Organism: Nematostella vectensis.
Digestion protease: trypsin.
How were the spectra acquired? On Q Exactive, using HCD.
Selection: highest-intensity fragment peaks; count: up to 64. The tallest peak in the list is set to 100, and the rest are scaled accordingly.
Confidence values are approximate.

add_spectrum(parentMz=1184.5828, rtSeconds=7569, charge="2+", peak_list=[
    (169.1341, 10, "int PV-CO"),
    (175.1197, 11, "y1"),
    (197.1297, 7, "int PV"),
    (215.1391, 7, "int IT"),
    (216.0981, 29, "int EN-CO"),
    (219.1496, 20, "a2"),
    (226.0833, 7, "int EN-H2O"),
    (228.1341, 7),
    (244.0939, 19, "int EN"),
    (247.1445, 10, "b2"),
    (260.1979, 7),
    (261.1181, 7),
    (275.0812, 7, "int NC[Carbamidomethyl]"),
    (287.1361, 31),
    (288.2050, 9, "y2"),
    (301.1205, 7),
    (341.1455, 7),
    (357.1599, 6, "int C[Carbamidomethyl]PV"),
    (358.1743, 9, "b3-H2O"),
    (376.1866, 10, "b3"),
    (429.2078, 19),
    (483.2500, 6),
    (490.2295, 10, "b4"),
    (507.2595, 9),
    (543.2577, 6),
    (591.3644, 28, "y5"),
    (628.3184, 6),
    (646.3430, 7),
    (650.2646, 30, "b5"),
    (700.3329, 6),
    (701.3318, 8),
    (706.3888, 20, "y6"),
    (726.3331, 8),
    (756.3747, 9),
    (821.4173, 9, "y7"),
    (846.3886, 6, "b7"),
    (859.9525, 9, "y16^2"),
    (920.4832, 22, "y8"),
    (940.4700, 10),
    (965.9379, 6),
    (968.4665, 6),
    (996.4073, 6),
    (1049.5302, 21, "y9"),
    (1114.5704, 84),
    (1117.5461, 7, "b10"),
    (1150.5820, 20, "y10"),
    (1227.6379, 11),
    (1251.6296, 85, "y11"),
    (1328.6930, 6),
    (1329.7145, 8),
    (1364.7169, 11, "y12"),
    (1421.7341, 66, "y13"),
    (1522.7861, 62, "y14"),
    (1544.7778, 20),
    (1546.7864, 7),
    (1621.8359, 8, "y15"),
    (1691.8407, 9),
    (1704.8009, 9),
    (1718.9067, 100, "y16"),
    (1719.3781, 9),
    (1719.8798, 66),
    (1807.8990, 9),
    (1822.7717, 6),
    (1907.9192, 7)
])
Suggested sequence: VFENC[Carbamidomethyl]PVTGITTEVDDFGVLR (confidence 99%)
Elemental formula: C104H162N26O35S
Intensity explained: 61%
Species: Nematostella vectensis